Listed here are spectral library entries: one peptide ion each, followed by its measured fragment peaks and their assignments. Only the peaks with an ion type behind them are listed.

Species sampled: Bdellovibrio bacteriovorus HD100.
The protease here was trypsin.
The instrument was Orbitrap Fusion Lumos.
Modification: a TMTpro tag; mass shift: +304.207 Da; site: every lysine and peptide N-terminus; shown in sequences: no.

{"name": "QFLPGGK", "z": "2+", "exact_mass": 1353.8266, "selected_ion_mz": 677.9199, "ms2": [[305.2139, 11.9, "intact tag"], [331.7108, 1.2, "y4(2+)"], [405.2786, 7.3, "a1"], [433.2729, 34.0, "b1"], [451.3192, 13.1, "y1"], [508.3389, 5.1, "y2"], [552.3447, 9.2, "a2"], [565.3624, 5.2, "y3"], [580.3403, 44.4, "b2"], [662.4147, 100.0, "y4"], [665.4298, 14.5, "a3"], [693.4244, 51.0, "b3"], [775.4982, 12.3, "y5"], [790.4761, 1.5, "b4"], [847.4971, 2.4, "b5"], [922.5666, 8.6, "y6"]]}
Certainty: 99%

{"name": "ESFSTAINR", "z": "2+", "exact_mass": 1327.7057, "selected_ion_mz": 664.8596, "ms2": [[175.1187, 67.2, "y1"], [272.1346, 35.6, "y2-NH3"], [289.1617, 15.7, "y2"], [305.2140, 9.9, "intact tag"], [385.2200, 8.8, "y3-NH3"], [406.2602, 13.4, "a1"], [434.2571, 46.6, "b1"], [473.2818, 19.5, "y4"], [503.2795, 7.3, "b2-H2O"], [521.2877, 21.9, "b2"], [574.3302, 9.6, "y5"], [655.8525, 34.6, "p-H2O(2+)"], [656.3459, 25.8, "p-NH3(2+)"], [661.3625, 19.5, "y6"], [668.3571, 28.3, "b3"], [737.3754, 12.9, "b4-H2O"], [755.3893, 19.8, "b4"], [808.4305, 17.2, "y7"], [838.4261, 33.4, "b5-H2O"], [856.4386, 33.3, "b5"], [895.4618, 100.0, "y8"], [899.4813, 10.6, "a6"], [909.4651, 21.8, "b6-H2O"], [927.4734, 74.5, "b6"], [1040.5568, 29.3, "b7"]]}
Certainty: 99%

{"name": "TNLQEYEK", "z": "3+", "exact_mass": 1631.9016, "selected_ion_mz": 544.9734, "ms2": [[136.0753, 25.5, "Imm-Y"], [258.1082, 5.1, "int(QE)"], [265.1172, 6.0, "int(EY-CO)"], [281.6792, 5.5, "y2-H2O(2+)"], [293.1124, 4.8, "int(EY)"], [305.2139, 9.7, "intact tag"], [378.2657, 1.8, "a1"], [406.2605, 11.0, "b1"], [451.3186, 50.9, "y1"], [492.3105, 5.3, "a2"], [502.2931, 5.3, "b2-H2O"], [520.3035, 100.0, "b2"], [562.3489, 10.3, "y2-H2O"], [580.3612, 37.3, "y2"], [605.3921, 11.4, "a3"], [615.3802, 2.5, "b3-H2O"], [633.3875, 41.5, "b3"], [733.4549, 3.1, "a4"], [743.4240, 25.5, "y3"], [761.4465, 21.5, "b4"], [854.4565, 4.9, "y4-H2O"], [862.4962, 2.5, "a5"], [872.4655, 13.9, "y4"], [890.4856, 18.6, "b5"]]}
Certainty: 99%